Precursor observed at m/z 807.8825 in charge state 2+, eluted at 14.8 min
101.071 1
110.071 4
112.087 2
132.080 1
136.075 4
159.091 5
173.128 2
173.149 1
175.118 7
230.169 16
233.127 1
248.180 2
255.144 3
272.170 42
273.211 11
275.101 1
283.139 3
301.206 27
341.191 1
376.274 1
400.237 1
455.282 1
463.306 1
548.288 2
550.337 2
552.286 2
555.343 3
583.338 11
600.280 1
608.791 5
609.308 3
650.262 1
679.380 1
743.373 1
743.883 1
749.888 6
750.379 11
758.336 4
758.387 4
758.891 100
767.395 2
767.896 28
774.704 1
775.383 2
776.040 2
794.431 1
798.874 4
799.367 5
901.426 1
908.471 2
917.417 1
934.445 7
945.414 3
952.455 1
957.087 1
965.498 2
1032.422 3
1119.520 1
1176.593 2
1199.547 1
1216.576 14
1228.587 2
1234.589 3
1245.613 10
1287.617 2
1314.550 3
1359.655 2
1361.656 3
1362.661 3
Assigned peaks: 175.118 is y1 +R | 272.170 is y2 +P | 650.262 is y5 +PNS(+79.97) | 1032.422 is y9 | 1314.550 is y12 +PGQ | 301.206 is b1 +(+229.16)-A | 455.282 is b3 +PG | 583.338 is b4 +Q | 794.431 is b6 +PN | 908.471 is b7 +N | 965.498 is b8 +G | 1176.593 is b10 +PN | 255.144 is y2-NH3 | 341.191 is y3-H3PO4 | 552.286 is y5-H3PO4 | 609.308 is y6-H3PO4 | 934.445 is y9-H3PO4 | 1119.520 is y11-H3PO4 | 1216.576 is y12-H3PO4 | 608.791 is y12-H3PO4 2+ | 1245.613 is b11-H3PO4 | 273.211 is a1 | 555.343 is a4 | 758.891 is p-H3PO4 2+ | 798.874 is p-H2O 2+ | 799.367 is p-NH3 2+ | 283.139 is int PGQ | 101.071 is imm. Q | 112.087 is imm. R-NH3 | 230.169 is intact tag
Matches:
#1 (+229.16)-APGQPNNGPNS(+79.97)PR	firm
Modified residues: a TMT 6/10/11-plex tag on the N-terminus and phosphorylation on S11; Elemental formula: C61[13C]4H105N21[15N]O24P; Monoisotopic mass: 1613.7514 Da; Explained intensity: 71%; Backbone bonds with an ion: 9 of 12; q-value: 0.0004; Organism: Danio rerio; Measured neutral mass: 1613.750 Da

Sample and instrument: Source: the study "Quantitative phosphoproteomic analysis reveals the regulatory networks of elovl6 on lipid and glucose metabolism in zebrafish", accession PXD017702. The sample derives from Danio rerio. Recorded for this sample: material: liver; extract: IMAC phosphopeptide enrichment; tmt mix: wild type and elovl6 knockout livers. The proteins had been digested by trypsin. Measured on Q Exactive Plus (HCD).